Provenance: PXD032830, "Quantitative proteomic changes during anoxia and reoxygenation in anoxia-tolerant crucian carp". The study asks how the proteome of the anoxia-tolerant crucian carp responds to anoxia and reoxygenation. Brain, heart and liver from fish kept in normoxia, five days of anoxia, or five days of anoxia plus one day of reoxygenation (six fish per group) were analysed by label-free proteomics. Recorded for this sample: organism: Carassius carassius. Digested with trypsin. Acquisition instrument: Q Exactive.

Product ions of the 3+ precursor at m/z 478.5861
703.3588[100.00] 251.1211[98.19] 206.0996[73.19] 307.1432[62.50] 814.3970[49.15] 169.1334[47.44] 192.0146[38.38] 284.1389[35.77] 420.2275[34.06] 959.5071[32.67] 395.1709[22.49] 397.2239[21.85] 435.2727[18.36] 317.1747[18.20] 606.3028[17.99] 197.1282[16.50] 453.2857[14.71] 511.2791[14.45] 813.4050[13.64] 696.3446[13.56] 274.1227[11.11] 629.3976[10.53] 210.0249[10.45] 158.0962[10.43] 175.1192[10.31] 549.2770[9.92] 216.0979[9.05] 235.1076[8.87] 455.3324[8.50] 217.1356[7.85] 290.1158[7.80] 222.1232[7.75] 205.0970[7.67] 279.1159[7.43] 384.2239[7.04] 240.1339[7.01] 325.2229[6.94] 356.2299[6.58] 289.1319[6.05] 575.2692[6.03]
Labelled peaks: 703.3588 y5, 251.1211 a2, 307.1432 y2, 814.3970 y6-17, 169.1334 int(PV-28), 284.1389 int(PW), 420.2275 y3, 959.5071 y7, 397.2239 int(PWL), 606.3028 y4, 197.1282 int(PV), 274.1227 int(LC[+57.0215]), 290.1158 y2-17, 279.1159 b2, 325.2229 int(PVK), 356.2299 int(VKQ), 289.1319 y2-18
Possible sequences:
- MFPVKQPWLC[+57.0215]K (near certain, 99%)
Mods: carbamidomethylation on C10; Elemental formula: C68H104N16O14S2; Calculated mass: 1432.7359 Da; Error: +0.4 ppm; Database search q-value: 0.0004; Order not shown by the fragments: M1-F2, P3-V4, K5-Q6, C10-K11